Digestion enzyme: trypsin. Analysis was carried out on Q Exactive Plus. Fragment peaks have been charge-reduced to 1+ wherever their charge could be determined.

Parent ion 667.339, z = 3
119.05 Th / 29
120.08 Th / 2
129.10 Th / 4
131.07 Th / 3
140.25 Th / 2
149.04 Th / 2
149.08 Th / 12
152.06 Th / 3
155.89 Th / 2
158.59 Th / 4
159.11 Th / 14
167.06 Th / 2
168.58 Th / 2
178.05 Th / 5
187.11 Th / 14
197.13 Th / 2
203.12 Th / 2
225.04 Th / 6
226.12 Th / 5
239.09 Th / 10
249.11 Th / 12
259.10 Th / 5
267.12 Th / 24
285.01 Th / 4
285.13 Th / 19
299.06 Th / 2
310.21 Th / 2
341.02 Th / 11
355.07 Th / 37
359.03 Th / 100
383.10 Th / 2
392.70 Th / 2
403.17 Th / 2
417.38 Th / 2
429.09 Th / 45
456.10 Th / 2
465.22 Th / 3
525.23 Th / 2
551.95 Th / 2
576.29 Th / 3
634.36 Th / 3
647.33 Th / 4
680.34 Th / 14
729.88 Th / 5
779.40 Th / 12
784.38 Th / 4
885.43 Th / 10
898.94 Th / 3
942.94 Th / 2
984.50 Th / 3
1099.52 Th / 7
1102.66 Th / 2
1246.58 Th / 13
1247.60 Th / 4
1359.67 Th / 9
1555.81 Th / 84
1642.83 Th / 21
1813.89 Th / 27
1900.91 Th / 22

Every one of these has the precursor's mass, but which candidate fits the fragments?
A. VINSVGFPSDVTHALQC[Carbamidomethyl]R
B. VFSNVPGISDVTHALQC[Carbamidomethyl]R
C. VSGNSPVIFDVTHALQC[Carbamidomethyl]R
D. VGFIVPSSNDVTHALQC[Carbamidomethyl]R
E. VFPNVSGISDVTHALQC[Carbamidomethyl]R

The answer is VSGNSPVIFDVTHALQC[Carbamidomethyl]R, option C.

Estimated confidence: confident
Fragment ions: {"576.29": "y4", "647.33": "y5", "784.38": "y6", "392.70": "y6(2+)", "885.43": "y7", "984.50": "y8", "1099.52": "y9", "1246.58": "y10", "1359.67": "y11", "680.34": "y11(2+)", "729.88": "y12(2+)", "1555.81": "y13", "1642.83": "y14", "1813.89": "y16", "1900.91": "y17", "187.11": "b2", "898.94": "y16-17(2+)", "226.12": "b3-18", "525.23": "b6-17", "159.11": "a2", "197.13": "PV internal", "259.10": "SGN internal", "120.08": "imm(F)"}